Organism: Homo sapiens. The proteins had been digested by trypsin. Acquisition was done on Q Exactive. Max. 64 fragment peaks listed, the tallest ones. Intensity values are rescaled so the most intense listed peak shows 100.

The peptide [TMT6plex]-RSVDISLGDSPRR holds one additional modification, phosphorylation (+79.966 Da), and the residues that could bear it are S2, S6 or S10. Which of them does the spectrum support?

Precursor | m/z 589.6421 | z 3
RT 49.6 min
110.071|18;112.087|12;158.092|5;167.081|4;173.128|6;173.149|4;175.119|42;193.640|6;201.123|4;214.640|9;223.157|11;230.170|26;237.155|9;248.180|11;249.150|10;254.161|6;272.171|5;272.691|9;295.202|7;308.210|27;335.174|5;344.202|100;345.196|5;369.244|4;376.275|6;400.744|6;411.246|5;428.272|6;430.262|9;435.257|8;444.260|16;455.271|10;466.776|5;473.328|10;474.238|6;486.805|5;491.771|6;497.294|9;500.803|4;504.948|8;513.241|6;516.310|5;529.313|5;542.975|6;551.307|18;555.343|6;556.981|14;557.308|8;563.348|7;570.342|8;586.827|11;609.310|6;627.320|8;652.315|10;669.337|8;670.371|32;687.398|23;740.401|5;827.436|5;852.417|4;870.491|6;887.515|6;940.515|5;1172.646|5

Modification at S10 explains b6^2 at 444.260, b9^2 at 586.827 and b6 at 887.515; modification at S6 does not. Modification at S10 explains b4^2 at 344.202, b6^2 at 444.260 and b4 at 687.398; modification at S2 does not. The modification lies on S10, hence [TMT6plex]-RSVDISLGDS[Phospho]PRR.

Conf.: 0.99
Fragment matches: imm R-17 = 112.087; y1-17 = 158.092; internal-IS-28 = 173.128; y1 = 175.119; b1^2 = 193.640; internal-IS = 201.123; y3^2 = 214.640; tag ion = 230.170; b2^2 = 237.155; y4-98^2 = 249.150; internal-PR = 254.161; y6-98^2 = 335.174; b4^2 = 344.202; b5^2 = 400.744; y3-17 = 411.246; y3 = 428.272; b6-18^2 = 435.257; b6^2 = 444.260; y9-98^2 = 491.771; y4-98 = 497.294; b7^2 = 500.803; b8^2 = 529.313; b3-17 = 555.343; p-98^3 = 556.981; b9^2 = 586.827; y6-98 = 669.337; b4-17 = 670.371; b4 = 687.398; b6-17 = 870.491; b6 = 887.515; b9 = 1172.646